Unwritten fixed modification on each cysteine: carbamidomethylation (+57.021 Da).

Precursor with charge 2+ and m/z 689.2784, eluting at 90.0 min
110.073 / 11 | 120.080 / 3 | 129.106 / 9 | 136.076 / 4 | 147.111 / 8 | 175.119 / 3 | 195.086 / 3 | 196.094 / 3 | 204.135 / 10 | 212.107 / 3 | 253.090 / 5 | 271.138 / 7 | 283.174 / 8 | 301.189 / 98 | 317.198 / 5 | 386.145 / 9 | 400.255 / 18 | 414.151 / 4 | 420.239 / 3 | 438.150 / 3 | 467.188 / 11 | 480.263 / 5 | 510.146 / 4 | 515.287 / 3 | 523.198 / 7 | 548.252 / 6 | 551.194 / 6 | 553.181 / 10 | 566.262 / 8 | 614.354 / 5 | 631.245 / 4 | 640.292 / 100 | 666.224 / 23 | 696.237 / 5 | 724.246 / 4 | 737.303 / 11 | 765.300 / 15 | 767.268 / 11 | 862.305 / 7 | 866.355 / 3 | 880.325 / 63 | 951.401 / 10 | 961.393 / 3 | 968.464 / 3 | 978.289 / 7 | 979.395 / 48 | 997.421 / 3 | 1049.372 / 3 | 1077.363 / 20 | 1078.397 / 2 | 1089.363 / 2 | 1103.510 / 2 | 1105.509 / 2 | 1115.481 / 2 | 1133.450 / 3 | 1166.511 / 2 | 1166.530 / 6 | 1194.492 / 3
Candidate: [Acetyl]-AAS[Phospho]CHDVDVPGK (99%)
Mods: acetylation on the N-terminus and phosphorylation on S3; Chemical formula: C53H85N16O23PS; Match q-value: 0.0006; Precursor neutral mass: 1376.542 Da; Residues the ladder does not order: A1-D6
Assigned peaks: 147.111: y1, 204.135: y2, 301.189: y3, 400.255: y4, 515.287: y5, 614.354: y6, 978.289: b8, 1077.363: b9, 283.174: y3-H2O, 548.252: y10-H3PO4^2, 1166.530: y11-H3PO4, 414.151: b4-H3PO4, 551.194: b5-H3PO4, 666.224: b6-H3PO4, 765.300: b7-H3PO4, 880.325: b8-H3PO4, 979.395: b9-H3PO4, 1133.450: b11-H3PO4, 1049.372: a9, 640.292: parent-H3PO4^2, 467.188: HDVD internal, 110.073: imm H

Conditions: Experimental condition: organism: Hordeum vulgare; strain: Golden Promise; material: embryo; extract: phosphopeptide enrichment (HAMMOC, titania). The digest was prepared with trypsin. Acquisition was done on TripleTOF 5600.